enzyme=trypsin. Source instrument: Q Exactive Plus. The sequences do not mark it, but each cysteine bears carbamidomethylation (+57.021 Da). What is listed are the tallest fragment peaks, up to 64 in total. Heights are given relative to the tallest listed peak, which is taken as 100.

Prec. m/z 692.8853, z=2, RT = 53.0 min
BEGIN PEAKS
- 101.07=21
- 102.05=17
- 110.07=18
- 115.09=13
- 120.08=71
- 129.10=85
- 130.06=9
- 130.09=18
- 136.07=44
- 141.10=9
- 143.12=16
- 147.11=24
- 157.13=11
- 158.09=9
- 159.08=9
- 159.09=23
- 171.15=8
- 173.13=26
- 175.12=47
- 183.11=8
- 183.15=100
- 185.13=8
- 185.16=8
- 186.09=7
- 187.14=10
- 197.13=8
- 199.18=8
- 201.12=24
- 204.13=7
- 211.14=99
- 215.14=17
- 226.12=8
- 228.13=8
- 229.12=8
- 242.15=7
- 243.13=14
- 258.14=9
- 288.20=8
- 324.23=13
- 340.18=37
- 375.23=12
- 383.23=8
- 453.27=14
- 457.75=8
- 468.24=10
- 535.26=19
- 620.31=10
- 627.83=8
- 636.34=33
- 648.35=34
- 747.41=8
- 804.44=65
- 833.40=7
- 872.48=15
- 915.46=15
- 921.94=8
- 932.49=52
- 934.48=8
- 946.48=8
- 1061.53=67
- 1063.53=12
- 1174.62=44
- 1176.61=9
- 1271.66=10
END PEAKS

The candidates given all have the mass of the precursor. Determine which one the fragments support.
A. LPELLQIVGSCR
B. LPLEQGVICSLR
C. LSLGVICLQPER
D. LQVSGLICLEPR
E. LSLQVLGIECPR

B
The counts of b and y ions that match are 8 for A, 14 for B, 5 for C, 4 for D and 4 for E.

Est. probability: 99%
Annotated peaks: 101.07: imm(Q), 102.05: imm(E), 158.09: y1-NH3, 173.13: int. SL-CO, 175.12: y1, 183.11: int. SL-H2O, 183.15: a2, 186.09: int. QG, 201.12: int. SL, 211.14: b2, 215.14: int. LE-CO, 243.13: int. LE, 288.20: y2, 324.23: b3, 340.18: int. PLE, 375.23: y3, 453.27: b4, 457.75: y8-H2O++, 468.24: int. PLEQ, 535.26: y4, 627.83: y11-NH3++, 636.34: y11++, 648.35: y5, 747.41: y6, 804.44: y7, 915.46: y8-NH3, 932.49: y8, 1061.53: y9, 1174.62: y10